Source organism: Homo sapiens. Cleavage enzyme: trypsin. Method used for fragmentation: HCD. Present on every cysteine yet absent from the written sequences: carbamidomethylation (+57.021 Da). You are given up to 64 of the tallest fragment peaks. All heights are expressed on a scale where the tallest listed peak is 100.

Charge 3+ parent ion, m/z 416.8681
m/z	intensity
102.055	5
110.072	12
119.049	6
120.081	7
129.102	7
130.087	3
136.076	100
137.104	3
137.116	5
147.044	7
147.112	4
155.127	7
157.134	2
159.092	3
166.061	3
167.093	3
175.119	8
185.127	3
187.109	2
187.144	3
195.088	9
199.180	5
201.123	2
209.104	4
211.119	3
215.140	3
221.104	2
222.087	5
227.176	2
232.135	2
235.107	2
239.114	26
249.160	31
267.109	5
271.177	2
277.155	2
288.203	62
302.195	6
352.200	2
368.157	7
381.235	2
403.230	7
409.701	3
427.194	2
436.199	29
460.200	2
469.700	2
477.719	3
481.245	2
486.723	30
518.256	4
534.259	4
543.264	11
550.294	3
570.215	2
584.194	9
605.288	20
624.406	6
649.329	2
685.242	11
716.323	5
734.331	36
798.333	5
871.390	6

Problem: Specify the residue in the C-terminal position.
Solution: Arginine, i.e. R.

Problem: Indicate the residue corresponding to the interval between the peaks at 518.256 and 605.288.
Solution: The interval measures 87.032 and matches serine (S), residue mass 87.032.

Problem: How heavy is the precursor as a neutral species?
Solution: M = (m/z − 1.00728) × 3 = 1247.582 Da.

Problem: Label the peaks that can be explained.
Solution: 175.119 = y1, 288.203 = y2, 403.230 = y3, 518.256 = y4, 605.288 = y5, 734.331 = y6, 871.390 = y7, 436.199 = y7²⁺, 486.723 = y8²⁺, 543.264 = y9²⁺, 277.155 = b2, 271.177 = y2-NH3, 716.323 = y6-H2O, 427.194 = y7-H2O²⁺, 477.719 = y8-H2O²⁺, 534.259 = y9-H2O²⁺, 249.160 = a2, 187.144 = internal IT-CO, 211.119 = internal TH-CO, 215.140 = internal IT, 221.104 = internal TH-H2O, 239.114 = internal TH, 267.109 = internal HE, 352.200 = internal ITH, 368.157 = internal THE, 102.055 = imm. E, 110.072 = imm. H, 136.076 = imm. Y

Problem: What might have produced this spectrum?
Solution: YITHESDDLR, secure

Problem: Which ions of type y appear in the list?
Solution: y1, y2, y3, y4, y5, y6, y7, y8 and y9.

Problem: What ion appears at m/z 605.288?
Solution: It is y5 at m/z 605.288: the last 5 residues (SDDLR), charge 1+.

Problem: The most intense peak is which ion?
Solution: The peak at m/z 136.076 comes from imm. Y, that is, the immonium ion of tyrosine.